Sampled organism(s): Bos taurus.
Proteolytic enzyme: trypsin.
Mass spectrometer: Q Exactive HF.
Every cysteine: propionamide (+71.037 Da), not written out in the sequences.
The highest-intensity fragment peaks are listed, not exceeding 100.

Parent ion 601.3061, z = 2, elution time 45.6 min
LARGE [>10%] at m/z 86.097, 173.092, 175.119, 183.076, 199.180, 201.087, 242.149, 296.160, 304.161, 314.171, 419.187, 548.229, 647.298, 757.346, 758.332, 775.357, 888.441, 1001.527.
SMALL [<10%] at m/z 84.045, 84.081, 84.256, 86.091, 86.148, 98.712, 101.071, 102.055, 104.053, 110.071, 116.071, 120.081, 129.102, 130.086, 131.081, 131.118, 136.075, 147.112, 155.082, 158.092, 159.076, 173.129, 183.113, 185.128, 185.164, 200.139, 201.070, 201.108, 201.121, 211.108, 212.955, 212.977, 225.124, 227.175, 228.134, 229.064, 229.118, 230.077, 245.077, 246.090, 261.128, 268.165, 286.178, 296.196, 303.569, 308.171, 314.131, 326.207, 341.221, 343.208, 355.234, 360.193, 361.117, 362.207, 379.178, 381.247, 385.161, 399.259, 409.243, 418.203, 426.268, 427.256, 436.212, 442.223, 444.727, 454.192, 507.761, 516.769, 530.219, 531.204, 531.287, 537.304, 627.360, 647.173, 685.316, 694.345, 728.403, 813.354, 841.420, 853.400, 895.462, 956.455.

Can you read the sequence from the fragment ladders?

The precursor m/z of 601.3061 at charge 2+ translates to a neutral mass of 1200.598 Da.

The y series is read from the C-terminus and starts from water plus a proton (19.018):
y1 175.119: +156.101 = R
y2 304.161: +129.042 = E
y3 419.187: +115.026 = D
y4 548.229: +129.042 = E
y5 647.298: +99.069 = V
y6 775.357: +128.059 = Q
y7 888.441: +113.084 = L/I
y8 1001.527: +113.086 = L/I
Step from the last y ion to MH+: 200.08 = a gap that could be A + E

b ladder from the N-terminus, baseline proton = 1.007:
b2 201.087: +200.080 = a gap that could be A + E
b3 314.171: +113.084 = L/I
b4 427.256: +113.085 = L/I

Result: (200.080 Da)LLQVEDER, incomplete where a mass is shown. I and L are not distinguished.

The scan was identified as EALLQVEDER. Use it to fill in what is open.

200.080 = EA (calculated 200.080)
Whole peptide: calculated 1200.599 Da, measured 1200.598.

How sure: very strong
Assignments: immonium E-H2O at 84.045 | immonium L/I at 86.097 | immonium Q at 101.071 | a1 at 102.055 | y1-NH3 at 158.092 | a2 at 173.092 | y1 at 175.119 | b2-H2O at 183.076 | int. AL at 185.128 | int. LL-CO at 199.180 | int. QV-CO at 200.139 | b2 at 201.087 | int. VE-H2O at 211.108 | int. LL at 227.175 | int. QV at 228.134 | int. VE at 229.118 | int. LQ at 242.149 | int. ED at 245.077 | a3 at 286.178 | b3-H2O at 296.160 | y2 at 304.161 | b3 at 314.171 | int. LQV at 341.221 | int. LLQ at 355.234 | y6-H2O++ at 379.178 | a4 at 399.259 | b4-H2O at 409.243 | y3 at 419.187 | int. ALLQ at 426.268 | b4 at 427.256 | y7-NH3++ at 436.212 | y7++ at 444.727 | y4-H2O at 530.219 | y4-NH3 at 531.204 | b5-H2O at 537.304 | y4 at 548.229 | y5 at 647.298 | y6-H2O at 757.346 | y6-NH3 at 758.332 | y6 at 775.357 | y7 at 888.441 | y8 at 1001.527
Probable co-eluting peptide: VLM[Oxidation]LTGVQPAR [z=2] - y3 at 343.208 | b3 at 360.193 | y6 at 627.360 | y7 at 728.403